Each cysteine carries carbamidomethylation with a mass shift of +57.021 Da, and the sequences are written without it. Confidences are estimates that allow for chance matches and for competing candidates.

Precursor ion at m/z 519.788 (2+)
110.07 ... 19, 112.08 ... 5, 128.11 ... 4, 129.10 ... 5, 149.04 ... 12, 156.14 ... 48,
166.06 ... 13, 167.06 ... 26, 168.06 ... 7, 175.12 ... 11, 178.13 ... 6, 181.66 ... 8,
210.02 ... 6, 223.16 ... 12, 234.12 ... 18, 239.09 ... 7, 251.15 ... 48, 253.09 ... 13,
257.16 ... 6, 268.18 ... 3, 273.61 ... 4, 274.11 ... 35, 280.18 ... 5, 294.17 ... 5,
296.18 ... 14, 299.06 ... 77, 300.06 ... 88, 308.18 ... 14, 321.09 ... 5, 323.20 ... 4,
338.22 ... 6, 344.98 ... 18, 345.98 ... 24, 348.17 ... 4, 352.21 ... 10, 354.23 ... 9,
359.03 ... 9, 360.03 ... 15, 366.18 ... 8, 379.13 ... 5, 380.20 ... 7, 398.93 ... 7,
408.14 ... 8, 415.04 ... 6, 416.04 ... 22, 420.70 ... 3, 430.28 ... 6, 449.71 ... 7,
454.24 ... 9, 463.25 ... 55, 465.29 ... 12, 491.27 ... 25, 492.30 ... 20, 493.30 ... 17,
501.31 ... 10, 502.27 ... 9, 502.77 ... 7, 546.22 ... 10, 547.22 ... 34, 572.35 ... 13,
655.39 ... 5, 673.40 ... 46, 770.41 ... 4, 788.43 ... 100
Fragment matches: 175.12 -> y1 +R | 430.28 -> y4 +GVV | 501.31 -> y5 +A | 572.35 -> y6 +A | 673.40 -> y7 +T | 788.43 -> y8 +D | 463.25 -> y9^2 +H | 251.15 -> b2 +LH | 366.18 -> b3 +D | 257.16 -> y2-NH3 | 655.39 -> y7-H2O | 770.41 -> y8-H2O | 454.24 -> y9-H2O^2 | 348.17 -> b3-H2O | 223.16 -> a2 | 110.07 -> imm(H)
Sequence: LHDTAAGVVR
ID confidence: high
PTMs: none
Share of listed intensity explained: 33%
Backbone bonds with an ion: 7 of 9
Protein match: Cysteine--tRNA ligase (cysS, P9WFW1)
Organism: Mycobacterium tuberculosis
Residues the ladder does not order: G7-V9

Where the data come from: Organism: Mycobacterium tuberculosis H37Rv. Digest: trypsin. Data acquired on Orbitrap Eclipse.